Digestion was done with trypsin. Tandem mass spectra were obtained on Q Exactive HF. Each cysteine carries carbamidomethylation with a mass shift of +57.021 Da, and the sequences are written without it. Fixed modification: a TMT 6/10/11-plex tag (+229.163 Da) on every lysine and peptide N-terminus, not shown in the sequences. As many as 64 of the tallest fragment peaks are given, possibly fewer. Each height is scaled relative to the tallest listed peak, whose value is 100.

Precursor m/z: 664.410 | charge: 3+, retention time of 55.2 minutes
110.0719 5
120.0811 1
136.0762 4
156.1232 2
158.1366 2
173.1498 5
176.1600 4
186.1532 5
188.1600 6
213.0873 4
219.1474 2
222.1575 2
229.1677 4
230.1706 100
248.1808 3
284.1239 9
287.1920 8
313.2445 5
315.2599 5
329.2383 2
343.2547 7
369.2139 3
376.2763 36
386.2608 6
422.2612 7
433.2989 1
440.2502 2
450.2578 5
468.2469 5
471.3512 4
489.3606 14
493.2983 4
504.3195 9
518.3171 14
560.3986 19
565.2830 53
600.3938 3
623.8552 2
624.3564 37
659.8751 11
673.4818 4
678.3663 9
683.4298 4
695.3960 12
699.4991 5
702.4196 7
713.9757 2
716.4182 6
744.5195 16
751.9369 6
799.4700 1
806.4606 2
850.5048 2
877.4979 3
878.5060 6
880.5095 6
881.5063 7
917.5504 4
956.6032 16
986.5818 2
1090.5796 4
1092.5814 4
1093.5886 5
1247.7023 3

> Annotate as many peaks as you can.
230.1706 tag ion
565.2830 b3
624.3564 b7++
376.2763 y1
560.3986 y3
956.6032 y7
744.5195 y5
489.3606 y2
518.3171 b5++
659.8751 b8++
284.1239 internal PDA
678.3663 b4
287.1920 b1
422.2612 a2
716.4182 b9++
751.9369 b10++
450.2578 b2
468.2469 internal PDAIA
673.4818 y4
471.3512 y2-H2O
683.4298 internal DLKP
136.0762 Y immonium
213.0873 internal PD
1247.7023 b7
713.9757 y9++
799.4700 b11-H2O++

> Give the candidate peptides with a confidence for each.
#1 GYDLKPDAIAIK	0.99

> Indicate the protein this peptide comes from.
Nebulin (Neb, A0A571BF58), residues 1790 to 1801.

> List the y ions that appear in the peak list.
y1, y2, y3, y4, y5, y7 and y9.

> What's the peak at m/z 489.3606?
mz=489.3606; ion=y2; description=the last 2 residues (IK), charge 1+